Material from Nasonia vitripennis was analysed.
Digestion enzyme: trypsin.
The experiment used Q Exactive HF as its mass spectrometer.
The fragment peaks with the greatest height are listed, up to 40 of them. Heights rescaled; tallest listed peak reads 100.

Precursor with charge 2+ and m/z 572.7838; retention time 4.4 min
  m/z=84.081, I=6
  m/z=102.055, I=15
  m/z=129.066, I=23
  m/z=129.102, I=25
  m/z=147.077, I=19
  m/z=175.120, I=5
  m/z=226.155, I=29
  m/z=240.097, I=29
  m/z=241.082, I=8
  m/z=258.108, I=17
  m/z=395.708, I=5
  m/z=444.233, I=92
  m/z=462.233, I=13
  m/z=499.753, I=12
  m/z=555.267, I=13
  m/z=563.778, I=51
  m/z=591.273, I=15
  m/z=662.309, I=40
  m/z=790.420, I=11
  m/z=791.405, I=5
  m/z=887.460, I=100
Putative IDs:
- EQPKAEGTER, 99%
Modified residues: none
Theoretical neutral mass: 1143.5520 Da
Error: +0.9 ppm
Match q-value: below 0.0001
Species: Nasonia vitripennis
Matched peaks:
* 175.120 = y1
* 462.233 = y4
* 591.273 = y5
* 662.309 = y6
* 395.708 = y7^2
* 887.460 = y8
* 444.233 = y8^2
* 258.108 = b2
* 499.753 = y9-NH3^2
* 240.097 = b2-H2O
* 241.082 = b2-NH3
* 102.055 = a1
* 563.778 = precursor-H2O^2
* 226.155 = PK internal
* 84.081 = imm(K-NH3)